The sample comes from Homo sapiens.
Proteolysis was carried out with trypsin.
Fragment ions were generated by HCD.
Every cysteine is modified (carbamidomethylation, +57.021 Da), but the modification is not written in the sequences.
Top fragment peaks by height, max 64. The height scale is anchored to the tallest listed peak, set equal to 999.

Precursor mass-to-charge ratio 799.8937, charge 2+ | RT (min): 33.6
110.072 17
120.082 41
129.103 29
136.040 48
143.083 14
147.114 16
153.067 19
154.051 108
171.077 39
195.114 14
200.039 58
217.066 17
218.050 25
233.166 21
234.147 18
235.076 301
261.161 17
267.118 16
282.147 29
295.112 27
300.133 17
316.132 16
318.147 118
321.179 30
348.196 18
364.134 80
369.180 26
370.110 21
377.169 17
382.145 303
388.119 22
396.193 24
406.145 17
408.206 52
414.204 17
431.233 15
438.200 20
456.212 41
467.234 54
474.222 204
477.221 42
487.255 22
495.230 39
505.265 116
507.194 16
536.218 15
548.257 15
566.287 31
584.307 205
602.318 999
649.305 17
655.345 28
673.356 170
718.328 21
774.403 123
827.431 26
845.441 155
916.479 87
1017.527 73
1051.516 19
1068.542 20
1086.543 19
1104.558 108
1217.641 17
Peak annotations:
147.114,y1+
234.147,y2+
321.179,y3+
505.265,y5+
602.318,y6+
673.356,y7+
774.403,y8+
845.441,y9+
916.479,y10+
1017.527,y11+
1104.558,y12+
1217.641,y13+
235.076,b2+
382.145,b3+
495.230,b4+
129.103,y1-H2O+
487.255,y5-H2O+
584.307,y6-H2O+
655.345,y7-H2O+
827.431,y9-H2O+
1086.543,y12-H2O+
171.077,b2-CH4SO+
217.066,b2-H2O+
318.147,b3-CH4SO+
364.134,b3-H2O+
431.233,b4-CH4SO+
477.221,b4-H2O+
467.234,a4+
143.083,AA internal
195.114,PP internal
233.166,FL-CO internal
261.161,FL internal
267.118,M(ox)F-CO internal
282.147,PPS internal
295.112,M(ox)F internal
348.196,FLS internal
369.180,PPSS internal
456.212,PPSSS internal
120.082,imm(F)
Call: SM(ox)FLSTAATAPPSSSK (confidence 99%)
Mods: oxidation on M2
Formula: C68H111N17O25S
Monoisotopic mass: 1597.7658 Da
Cleavages seen: 13 of 15
Source protein: Serine/threonine-protein kinase PAK 6 (PAK6, Q9NQU5)
Position in protein: 263-278
Residues the ladder does not order: S1-M2, P12-S13